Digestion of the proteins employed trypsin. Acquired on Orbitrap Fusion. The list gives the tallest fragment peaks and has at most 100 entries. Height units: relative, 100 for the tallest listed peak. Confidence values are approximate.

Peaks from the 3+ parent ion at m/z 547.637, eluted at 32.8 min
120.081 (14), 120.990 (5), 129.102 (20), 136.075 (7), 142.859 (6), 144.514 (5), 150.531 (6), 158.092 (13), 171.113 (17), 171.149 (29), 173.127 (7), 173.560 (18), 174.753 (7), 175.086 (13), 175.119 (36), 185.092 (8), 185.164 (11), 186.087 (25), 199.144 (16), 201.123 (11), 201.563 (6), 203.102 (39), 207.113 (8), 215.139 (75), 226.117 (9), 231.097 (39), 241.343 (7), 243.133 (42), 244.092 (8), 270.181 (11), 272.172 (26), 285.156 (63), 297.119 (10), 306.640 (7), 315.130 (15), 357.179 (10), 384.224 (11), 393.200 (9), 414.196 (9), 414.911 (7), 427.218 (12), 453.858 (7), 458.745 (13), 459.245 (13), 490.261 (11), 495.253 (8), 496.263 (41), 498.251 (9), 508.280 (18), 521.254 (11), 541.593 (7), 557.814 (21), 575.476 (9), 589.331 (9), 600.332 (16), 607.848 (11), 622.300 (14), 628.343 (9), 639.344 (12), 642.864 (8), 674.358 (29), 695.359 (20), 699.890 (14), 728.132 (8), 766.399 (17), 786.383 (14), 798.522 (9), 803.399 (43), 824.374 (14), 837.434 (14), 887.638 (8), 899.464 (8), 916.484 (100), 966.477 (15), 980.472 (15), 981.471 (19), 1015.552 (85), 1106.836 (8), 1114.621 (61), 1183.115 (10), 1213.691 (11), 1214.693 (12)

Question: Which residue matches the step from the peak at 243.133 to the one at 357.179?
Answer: Delta = 114.046; match: asparagine (N) (residue mass 114.043).

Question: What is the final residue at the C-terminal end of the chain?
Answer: Arginine (R)

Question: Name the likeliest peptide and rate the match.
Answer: {"LENAVVVLENEQKR": "near certain"}

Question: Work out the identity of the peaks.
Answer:
158.092: y1-NH3
171.113: internal-AV
171.149: internal-VV-CO
175.119: y1
186.087: internal-NA
199.144: internal-VV
215.139: a2
243.133: b2
244.092: internal-EN
270.181: internal-AVV
285.156: internal-NAV
297.119: internal-ENA-H2O
315.130: internal-ENA
357.179: b3
384.224: internal-NAVV
393.200: y6-H2O 2+
414.196: internal-ENAV
458.745: y7 2+
459.245: y7 2+ iso1
508.280: y8 2+
557.814: y9 2+
642.864: y11 2+
674.358: y5
699.890: y12 2+
803.399: y6
899.464: y7-NH3
916.484: y7
1015.552: y8
1114.621: y9
1213.691: y10
1214.693: y10 iso1
Likely interfering peptide: TEFPSLEAAAQPSHR [z=3] - b2 231.097, y4 496.263, y6 695.359, y7 766.399, y8 837.434, y9 966.477